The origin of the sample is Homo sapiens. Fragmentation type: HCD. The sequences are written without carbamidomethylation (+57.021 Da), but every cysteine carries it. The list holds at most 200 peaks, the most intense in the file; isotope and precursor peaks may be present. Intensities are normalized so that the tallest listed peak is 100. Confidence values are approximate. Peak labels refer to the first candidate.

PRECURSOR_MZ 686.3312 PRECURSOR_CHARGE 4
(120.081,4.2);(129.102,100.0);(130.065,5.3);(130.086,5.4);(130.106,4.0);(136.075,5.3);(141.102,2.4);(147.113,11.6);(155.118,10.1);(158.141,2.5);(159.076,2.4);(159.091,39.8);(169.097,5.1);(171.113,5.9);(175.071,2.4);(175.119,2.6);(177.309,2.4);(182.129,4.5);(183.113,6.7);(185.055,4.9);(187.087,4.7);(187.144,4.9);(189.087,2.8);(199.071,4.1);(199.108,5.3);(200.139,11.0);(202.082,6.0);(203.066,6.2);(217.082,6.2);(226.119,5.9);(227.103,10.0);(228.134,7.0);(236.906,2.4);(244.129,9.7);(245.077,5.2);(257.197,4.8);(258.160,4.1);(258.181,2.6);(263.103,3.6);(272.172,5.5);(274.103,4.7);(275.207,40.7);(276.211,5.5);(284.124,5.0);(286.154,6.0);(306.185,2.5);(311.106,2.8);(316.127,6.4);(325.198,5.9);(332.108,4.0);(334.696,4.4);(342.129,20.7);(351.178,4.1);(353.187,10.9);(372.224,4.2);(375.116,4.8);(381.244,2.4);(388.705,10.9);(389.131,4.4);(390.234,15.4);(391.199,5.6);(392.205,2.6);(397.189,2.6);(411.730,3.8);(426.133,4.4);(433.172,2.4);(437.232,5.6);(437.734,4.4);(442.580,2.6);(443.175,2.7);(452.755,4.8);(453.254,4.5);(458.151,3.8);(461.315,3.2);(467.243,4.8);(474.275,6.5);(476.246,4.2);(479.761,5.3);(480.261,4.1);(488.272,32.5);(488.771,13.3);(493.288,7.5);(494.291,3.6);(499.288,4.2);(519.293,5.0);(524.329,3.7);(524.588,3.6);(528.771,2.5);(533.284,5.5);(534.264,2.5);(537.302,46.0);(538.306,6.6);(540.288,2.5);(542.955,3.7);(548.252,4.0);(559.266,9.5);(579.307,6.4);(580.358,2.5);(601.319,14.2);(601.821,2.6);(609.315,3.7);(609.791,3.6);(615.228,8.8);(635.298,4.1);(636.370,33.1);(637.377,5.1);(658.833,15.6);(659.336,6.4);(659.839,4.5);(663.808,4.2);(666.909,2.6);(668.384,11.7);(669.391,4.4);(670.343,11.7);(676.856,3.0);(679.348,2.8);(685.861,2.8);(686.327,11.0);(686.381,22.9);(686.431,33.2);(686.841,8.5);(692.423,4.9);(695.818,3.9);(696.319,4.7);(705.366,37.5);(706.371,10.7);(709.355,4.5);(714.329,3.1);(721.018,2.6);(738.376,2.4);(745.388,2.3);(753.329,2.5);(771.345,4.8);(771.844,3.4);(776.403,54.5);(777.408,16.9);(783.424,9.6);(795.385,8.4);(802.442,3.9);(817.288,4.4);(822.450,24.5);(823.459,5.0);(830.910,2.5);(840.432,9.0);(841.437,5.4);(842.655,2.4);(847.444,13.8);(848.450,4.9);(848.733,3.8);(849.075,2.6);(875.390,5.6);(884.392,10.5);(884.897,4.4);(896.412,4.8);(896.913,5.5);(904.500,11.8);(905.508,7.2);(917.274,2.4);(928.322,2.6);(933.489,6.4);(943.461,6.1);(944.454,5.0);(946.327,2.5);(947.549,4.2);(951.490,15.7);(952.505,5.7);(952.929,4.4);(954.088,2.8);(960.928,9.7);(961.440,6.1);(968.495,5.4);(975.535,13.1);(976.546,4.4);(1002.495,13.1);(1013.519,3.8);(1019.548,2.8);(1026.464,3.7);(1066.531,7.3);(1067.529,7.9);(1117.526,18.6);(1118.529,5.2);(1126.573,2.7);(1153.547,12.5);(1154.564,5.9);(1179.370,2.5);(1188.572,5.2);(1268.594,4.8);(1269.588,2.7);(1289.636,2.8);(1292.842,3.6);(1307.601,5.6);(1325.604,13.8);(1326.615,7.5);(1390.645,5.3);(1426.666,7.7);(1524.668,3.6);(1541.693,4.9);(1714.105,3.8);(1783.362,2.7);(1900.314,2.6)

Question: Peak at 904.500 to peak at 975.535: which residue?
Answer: Gap 71.035: alanine (A), residue mass 71.037.

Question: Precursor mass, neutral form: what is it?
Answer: From (m/z − 1.00728) × 4 we get 2741.296 Da.

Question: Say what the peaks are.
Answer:
ion	m/z
y1	147.113
y2	275.207
y3	390.234
y4	537.302
y5	636.370
y6	822.450
y6^2	411.730
y7	951.490
y7^2	476.246
y8	1066.531
y9	1153.547
y10	1268.594
y11	1325.604
y12	1426.666
y13	1541.693
y13^2	771.345
y15^2	884.392
y24^2	1307.601
b2	200.139
b5	524.329
b7	692.423
b9	904.500
b9^2	452.755
b10	975.535
b10^2	488.272
b12^2	601.319
b13^2	658.833
b14^2	709.355
b16^2	795.385
b18^2	896.412
b19^2	960.928
y1-H2O	129.102
y1-NH3	130.086
y2-H2O	257.197
y2-NH3	258.181
y3-H2O	372.224
y4-H2O	519.293
y7-H2O	933.489
y7-H2O^2	467.243
y13-NH3	1524.668
y15-H2O^2	875.390
b2-H2O	182.129
b2-NH3	183.113
b10-NH3^2	479.761
parent^4	686.327
internal-AP-CO	141.102
internal-TG	159.076
internal-AP	169.097
internal-DS-CO	175.071
internal-DS-H2O	185.055
internal-DT-CO	189.087
internal-DT-H2O	199.071
internal-PE-CO	199.108
internal-DS	203.066
internal-DT	217.082
internal-PE	227.103
internal-DK	244.129
internal-ED	245.077
internal-WV-CO	258.160
internal-FD	263.103
internal-DTG	274.103
internal-APD	284.124
internal-WV	286.154
internal-EW	316.127
internal-PAR	325.198
internal-SDE	332.108
internal-PED	342.129
internal-GDSD	375.116
internal-DTGD	389.131
internal-FDK	391.199
internal-PEDT	443.175
internal-PARPA	493.288
internal-WVFD	548.252
internal-PEDTGD	615.228
immonium F	120.081
immonium W	159.091
y1-H2O M+1	130.106
y2 M+1	276.211
internal-FDK M+1	392.205
b9^2 M+1	453.254
b10-NH3^2 M+1	480.261
b10^2 M+1	488.771
internal-PARPA M+1	494.291
y4 M+1	538.306
b12^2 M+1	601.821
y5 M+1	637.377
b13^2 M+1	659.336
b13^2 M+2	659.839
y13^2 M+1	771.844
y6 M+1	823.459
y15^2 M+1	884.897
b18^2 M+1	896.913
b9 M+1	905.508
b10 M+1	976.546
y8 M+1	1067.529
y10 M+1	1269.588
y11 M+1	1326.615

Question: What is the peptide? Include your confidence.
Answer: KAPARPAPDAPEDTGDSDEWVFDKK (prob. 0.99)

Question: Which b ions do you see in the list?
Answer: b2, b5, b7, b9, b10, b12, b13, b14, b16, b18 and b19.